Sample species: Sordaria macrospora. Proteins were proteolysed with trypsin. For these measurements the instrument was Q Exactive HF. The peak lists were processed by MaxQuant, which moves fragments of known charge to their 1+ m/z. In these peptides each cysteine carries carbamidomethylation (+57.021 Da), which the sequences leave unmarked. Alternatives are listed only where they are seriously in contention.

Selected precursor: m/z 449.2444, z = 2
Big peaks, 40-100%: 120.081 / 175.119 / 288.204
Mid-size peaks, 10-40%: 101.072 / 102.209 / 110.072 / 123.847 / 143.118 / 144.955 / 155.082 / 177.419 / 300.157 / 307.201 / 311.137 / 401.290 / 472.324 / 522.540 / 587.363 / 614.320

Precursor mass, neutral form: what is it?
896.474 Da, calculated as (m/z − 1.00728) × 2.

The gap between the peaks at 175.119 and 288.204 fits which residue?
The gap is 113.085, which matches leucine or isoleucine (L/I), residue mass 113.084.

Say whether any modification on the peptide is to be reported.
Yes, specifically cyclisation to pyroglutamate on the N-terminus.

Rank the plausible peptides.
[Gln->pyro-Glu]-QAQDAIIR, very strong

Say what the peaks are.
mz,ion
175.119,y1
288.204,y2
401.290,y3
472.324,y4
311.137,b3
155.082,a2
300.157,internal DAI
101.072,immonium Q

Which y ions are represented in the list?
y1, y2, y3 and y4.

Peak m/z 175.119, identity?
Peak at m/z 175.119, assigned y1: the last residue (R), charge 1+.

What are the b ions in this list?
b3.